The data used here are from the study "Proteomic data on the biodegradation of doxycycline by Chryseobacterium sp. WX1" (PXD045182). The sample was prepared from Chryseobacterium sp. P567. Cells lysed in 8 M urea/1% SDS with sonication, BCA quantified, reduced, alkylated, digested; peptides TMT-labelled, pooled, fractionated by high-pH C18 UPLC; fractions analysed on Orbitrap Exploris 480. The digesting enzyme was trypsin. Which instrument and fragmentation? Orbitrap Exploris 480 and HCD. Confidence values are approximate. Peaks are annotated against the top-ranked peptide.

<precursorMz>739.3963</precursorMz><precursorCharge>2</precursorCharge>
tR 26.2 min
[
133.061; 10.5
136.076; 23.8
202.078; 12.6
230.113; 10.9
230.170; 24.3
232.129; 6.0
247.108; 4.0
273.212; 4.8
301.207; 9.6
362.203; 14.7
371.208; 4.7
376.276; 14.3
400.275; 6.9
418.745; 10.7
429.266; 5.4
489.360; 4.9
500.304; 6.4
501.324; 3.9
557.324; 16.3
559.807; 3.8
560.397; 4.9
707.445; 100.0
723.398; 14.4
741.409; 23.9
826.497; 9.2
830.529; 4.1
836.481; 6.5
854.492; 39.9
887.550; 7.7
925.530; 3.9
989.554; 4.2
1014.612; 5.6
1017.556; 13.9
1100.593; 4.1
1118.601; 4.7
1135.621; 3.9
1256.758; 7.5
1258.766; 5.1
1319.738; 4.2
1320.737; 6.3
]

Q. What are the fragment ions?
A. 854.492 (b7); 230.170 (intact tag); 741.409 (b6); 136.076 (immonium Y); 557.324 (b4); 723.398 (b6-18); 1017.556 (b8); 230.113 (internal-TQ); 133.061 (y1); 301.207 (b1); 826.497 (a7); 836.481 (b7-18); 500.304 (b3); 232.129 (y2); 429.266 (b2); 273.212 (a1); 1118.601 (b9); 989.554 (a8); 1100.593 (b9-18)

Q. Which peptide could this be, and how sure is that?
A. (+229.16)-AQAGPSLYTQVN (confident)